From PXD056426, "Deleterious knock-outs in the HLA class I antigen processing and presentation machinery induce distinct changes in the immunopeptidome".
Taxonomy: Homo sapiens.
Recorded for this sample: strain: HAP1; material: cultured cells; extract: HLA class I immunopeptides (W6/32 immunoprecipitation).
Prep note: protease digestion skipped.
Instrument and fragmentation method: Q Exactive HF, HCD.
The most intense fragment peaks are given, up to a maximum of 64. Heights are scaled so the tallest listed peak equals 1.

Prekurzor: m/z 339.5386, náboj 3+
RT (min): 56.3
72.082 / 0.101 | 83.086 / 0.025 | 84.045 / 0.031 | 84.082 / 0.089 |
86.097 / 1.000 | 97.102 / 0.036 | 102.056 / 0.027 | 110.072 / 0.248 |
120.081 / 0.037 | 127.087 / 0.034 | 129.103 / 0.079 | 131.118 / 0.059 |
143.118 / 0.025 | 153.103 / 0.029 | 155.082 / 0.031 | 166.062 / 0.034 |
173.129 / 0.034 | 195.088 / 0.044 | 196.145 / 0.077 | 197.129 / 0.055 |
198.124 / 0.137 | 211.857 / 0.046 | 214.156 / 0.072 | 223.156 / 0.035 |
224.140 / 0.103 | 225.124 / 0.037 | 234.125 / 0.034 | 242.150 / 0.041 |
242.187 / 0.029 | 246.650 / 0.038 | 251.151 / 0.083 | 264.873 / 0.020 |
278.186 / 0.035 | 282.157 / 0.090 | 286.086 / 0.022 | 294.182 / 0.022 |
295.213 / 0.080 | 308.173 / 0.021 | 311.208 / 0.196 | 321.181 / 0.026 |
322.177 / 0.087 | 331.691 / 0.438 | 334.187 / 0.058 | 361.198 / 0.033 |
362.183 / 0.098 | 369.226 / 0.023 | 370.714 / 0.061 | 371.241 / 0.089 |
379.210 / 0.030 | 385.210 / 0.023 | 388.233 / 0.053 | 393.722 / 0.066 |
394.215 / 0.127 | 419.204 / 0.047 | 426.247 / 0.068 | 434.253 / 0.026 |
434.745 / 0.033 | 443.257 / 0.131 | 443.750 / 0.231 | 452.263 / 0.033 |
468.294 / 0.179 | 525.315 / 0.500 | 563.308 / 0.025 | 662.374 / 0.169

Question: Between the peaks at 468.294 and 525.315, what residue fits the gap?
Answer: That is a gap of 57.021, so it matches glycine (G) (residue mass 57.021).

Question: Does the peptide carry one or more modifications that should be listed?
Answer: No modifications to list.

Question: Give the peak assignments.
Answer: 371.241 (y3 +PRV), 468.294 (y4 +P), 525.315 (y5 +G), 662.374 (y6 +H), 331.691 (y6++), 388.233 (y7++ +L), 452.263 (y8++ +Q), 242.150 (b2 +IQ), 246.650 (b4++ +LH), 443.750 (y8-NH3++), 224.140 (b2-H2O), 225.124 (b2-NH3), 214.156 (a2), 127.087 (internal GP-CO), 155.082 (internal GP), 195.088 (internal HG), 223.156 (internal LH-CO), 251.151 (internal LH), 308.173 (internal LHG), 379.210 (internal QLH), 72.082 (imm(V)), 84.045 (imm(Q-NH3)), 86.097 (imm(L/I)), 110.072 (imm(H))

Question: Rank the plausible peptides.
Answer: IQLHGPPRV
Certainty: 99%